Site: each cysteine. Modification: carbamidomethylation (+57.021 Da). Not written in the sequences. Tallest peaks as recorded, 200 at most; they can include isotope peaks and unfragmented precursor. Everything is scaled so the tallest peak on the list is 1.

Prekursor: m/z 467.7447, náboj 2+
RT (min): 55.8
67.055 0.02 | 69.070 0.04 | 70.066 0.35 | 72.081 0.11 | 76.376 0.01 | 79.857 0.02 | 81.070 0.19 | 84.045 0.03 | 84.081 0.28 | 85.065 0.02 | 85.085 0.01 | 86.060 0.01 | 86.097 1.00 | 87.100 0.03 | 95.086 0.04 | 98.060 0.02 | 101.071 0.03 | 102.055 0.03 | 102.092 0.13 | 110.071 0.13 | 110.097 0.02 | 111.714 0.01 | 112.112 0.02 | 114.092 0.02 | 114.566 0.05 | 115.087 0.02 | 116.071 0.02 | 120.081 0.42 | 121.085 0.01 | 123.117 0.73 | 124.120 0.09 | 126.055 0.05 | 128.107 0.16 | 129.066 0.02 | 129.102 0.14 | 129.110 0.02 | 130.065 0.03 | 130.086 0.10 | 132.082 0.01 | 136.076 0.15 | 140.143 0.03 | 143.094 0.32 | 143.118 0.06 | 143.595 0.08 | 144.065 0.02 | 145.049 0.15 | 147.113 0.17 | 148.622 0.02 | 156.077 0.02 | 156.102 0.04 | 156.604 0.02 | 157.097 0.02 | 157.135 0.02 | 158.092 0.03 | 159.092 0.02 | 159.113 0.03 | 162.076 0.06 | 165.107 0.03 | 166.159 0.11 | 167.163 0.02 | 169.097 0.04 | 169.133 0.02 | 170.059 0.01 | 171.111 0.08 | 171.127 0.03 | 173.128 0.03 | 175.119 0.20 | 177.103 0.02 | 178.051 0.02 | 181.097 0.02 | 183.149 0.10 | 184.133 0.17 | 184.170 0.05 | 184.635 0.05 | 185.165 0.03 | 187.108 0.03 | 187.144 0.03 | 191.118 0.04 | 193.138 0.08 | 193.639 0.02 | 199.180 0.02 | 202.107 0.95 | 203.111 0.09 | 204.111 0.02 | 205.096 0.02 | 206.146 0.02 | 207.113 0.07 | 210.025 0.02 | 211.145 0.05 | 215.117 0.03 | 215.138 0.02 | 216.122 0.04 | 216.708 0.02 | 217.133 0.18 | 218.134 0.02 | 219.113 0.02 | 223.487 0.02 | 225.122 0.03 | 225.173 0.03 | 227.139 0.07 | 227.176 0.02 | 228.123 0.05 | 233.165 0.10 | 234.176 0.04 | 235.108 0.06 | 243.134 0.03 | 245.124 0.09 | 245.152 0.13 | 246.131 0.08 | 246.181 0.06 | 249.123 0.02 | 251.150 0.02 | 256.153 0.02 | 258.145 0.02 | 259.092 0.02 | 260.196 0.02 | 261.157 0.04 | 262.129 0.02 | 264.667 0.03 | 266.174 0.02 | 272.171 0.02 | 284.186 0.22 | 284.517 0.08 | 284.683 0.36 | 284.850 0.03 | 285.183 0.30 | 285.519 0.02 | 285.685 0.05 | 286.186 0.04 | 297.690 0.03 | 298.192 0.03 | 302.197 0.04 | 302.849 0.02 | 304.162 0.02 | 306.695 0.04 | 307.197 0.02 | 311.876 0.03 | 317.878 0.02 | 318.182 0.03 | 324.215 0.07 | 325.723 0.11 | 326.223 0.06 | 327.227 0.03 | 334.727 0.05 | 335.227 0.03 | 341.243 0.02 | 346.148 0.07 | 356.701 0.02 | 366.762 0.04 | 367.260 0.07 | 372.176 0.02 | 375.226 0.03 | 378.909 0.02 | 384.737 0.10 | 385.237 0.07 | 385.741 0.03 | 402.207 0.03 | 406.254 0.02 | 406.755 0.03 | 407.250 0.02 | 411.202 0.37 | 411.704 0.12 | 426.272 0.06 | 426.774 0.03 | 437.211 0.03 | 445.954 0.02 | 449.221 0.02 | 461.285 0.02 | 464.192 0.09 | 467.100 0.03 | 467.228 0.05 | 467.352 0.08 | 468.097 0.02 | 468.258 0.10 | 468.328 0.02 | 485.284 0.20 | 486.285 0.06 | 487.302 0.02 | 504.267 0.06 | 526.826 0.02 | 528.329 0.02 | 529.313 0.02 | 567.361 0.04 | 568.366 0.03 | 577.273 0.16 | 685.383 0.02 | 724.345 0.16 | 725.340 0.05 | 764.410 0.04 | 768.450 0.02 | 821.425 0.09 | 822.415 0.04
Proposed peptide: LPFICER
Estimated probability: 0.98
Also possible: none
PTMs: only the fixed ones | Molecular formula: C42H67N11O11S | Monoisotopic mass: 933.4742 Da | Share of listed intensity explained: 23% | Cleavages seen: 6 of 6 | Source protein: Lymphocyte antigen 75 (Ly75, Q60767) | Residues: 927-933 | Precursor neutral mass: 933.475 Da | Order not shown by the fragments: none
Peak annotations: imm P 70.066 | imm E-H2O 84.045 | imm L/I 86.097 | imm L/I 13C 87.100 | imm E 102.055 | imm F 120.081 | imm F 13C 121.085 | y1-NH3 158.092 | y1 175.119 | a2 183.149 | b2 211.145 | y2 304.162 | y6(2+) 411.202 | y6(2+) 13C 411.704 | y3 464.192 | y4 577.273 | y5 724.345

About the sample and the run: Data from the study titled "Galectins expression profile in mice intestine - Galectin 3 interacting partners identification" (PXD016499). The sample is from Mus musculus. Recorded for this sample: strain: C57BL/6; material: jejunum enterocytes. Digestion: trypsin. Peptides were fragmented with HCD.